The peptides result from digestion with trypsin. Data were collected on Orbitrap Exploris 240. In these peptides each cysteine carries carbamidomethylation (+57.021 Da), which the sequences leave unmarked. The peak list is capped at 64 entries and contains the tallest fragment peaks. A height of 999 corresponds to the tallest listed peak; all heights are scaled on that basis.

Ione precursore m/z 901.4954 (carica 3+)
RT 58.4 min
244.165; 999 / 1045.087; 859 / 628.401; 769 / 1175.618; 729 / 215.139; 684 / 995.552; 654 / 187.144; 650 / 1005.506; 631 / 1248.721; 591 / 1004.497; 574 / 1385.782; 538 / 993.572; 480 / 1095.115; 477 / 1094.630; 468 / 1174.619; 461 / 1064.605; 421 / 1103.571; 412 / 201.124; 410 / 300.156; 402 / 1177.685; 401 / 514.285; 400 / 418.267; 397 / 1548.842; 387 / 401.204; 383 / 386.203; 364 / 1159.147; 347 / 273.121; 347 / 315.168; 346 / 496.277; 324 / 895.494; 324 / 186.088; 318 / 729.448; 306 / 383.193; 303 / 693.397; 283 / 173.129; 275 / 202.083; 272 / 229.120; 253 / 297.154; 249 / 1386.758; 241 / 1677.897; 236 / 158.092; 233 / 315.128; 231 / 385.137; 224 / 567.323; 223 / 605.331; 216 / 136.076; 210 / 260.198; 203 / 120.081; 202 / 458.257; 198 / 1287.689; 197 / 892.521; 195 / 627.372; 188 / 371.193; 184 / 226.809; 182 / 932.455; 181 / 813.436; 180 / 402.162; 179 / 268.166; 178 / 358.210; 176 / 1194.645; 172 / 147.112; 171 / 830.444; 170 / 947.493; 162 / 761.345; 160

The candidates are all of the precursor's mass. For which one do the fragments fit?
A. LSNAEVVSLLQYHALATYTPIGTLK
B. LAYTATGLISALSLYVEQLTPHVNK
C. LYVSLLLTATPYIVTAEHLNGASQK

LSNAEVVSLLQYHALATYTPIGTLK, labeled A.

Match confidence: secure, 99%
Annotated peaks: 136.076 imm Y | 147.112 y(1) | 158.092 internal NA-CO | 173.129 a(2) | 186.088 internal NA | 187.144 internal TL-CO | 201.124 b(2) | 202.083 internal SN | 215.139 internal TL | 229.120 internal EV | 260.198 y(2) | 268.166 internal PIG | 273.121 internal SNA | 297.154 b(3)-H2O | 300.156 internal AEV | 315.128 internal NAE | 315.168 b(3) | 358.210 a(4) | 386.203 b(4) | 402.162 internal SNAE | 418.267 y(4) | 628.401 y(6) | 693.397 y(13) 2+ | 729.448 y(7) | 830.444 y(15)-NH3 2+ | 892.521 y(8) | 895.494 y(16) 2+ | 993.572 y(9) | 995.552 y(18) 2+ | 1045.087 y(19) 2+ | 1064.605 y(10) | 1094.630 y(20) 2+ | 1159.147 y(21) 2+ | 1177.685 y(11) | 1194.645 y(22) 2+ | 1248.721 y(12) | 1385.782 y(13) | 1548.842 y(14)